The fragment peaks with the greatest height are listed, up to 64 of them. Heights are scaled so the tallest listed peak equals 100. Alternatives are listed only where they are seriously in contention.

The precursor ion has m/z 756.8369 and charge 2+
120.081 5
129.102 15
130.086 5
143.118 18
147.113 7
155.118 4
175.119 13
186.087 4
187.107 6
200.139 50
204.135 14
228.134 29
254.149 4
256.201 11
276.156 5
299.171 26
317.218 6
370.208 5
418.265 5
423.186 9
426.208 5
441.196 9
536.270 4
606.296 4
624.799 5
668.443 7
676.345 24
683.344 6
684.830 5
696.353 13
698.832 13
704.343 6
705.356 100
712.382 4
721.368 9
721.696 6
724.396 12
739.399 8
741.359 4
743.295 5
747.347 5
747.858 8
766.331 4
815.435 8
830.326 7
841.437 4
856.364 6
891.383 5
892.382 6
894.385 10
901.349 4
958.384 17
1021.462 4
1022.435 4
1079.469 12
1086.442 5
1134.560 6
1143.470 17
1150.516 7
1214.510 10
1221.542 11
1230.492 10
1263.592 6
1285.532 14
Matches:
1) [Carbamidomethyl]-GIAAGQGASC[Carbamidomethyl]GFGM[Oxidation]R, 0.70
Precursor neutral mass: 1511.659 Da
Peaks accounted for: 200.139 a2, 228.134 b2, 299.171 b3, 958.384 y9, 1143.470 y11, 1285.532 y13, 175.119 y1, 1079.469 y11-CH4SO, 1221.542 y13-CH4SO, 894.385 y9-CH4SO, 1214.510 y12, 830.326 y7, 683.344 b8, 1086.442 y10, 370.208 b4, 743.295 y6, 120.081 immonium F, 766.331 y7-CH4SO

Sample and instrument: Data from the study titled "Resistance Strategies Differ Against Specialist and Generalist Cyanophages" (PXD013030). Conditions of this sample: organism: Synechococcus; treatment: cyanophage infection. Cleavage enzyme: trypsin. Instrument: Q Exactive (fragmentation by HCD).